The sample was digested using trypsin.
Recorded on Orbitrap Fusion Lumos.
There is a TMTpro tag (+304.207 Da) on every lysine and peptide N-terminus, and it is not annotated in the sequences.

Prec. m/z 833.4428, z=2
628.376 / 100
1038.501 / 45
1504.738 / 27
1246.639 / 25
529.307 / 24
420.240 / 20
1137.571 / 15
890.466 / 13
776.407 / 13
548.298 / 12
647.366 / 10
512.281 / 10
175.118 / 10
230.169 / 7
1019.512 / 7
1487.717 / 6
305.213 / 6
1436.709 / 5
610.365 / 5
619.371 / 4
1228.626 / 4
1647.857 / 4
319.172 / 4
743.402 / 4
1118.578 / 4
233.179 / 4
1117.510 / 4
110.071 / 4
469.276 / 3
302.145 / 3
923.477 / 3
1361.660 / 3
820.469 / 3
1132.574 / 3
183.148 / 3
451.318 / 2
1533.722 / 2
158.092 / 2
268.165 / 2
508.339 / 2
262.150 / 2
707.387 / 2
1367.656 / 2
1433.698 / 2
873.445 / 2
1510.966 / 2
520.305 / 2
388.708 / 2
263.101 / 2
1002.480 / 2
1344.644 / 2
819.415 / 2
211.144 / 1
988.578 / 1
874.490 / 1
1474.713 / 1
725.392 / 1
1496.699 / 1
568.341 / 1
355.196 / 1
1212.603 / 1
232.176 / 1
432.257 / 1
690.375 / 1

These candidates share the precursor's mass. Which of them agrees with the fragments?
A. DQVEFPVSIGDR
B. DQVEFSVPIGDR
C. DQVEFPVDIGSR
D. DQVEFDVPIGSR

D fits best.

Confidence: 99%
Assignments:
175.118	y1
262.150	y2
319.172	y3
432.257	y4
529.307	y5
628.376	y6
743.402	y7
890.466	y8
1019.512	y9
1118.578	y10
1246.639	y11
420.240	b1
548.298	b2
647.366	b3
776.407	b4
923.477	b5
1038.501	b6
1137.571	b7
158.092	y1-NH3
302.145	y3-NH3
512.281	y5-NH3
610.365	y6-H2O
725.392	y7-H2O
873.445	y8-NH3
1002.480	y9-NH3
1228.626	y11-H2O
520.305	a2
619.371	a3
183.148	int. PI-CO
211.144	int. PI
263.101	int. FD
268.165	int. PIG
355.196	int. PIGS
305.213	tag ion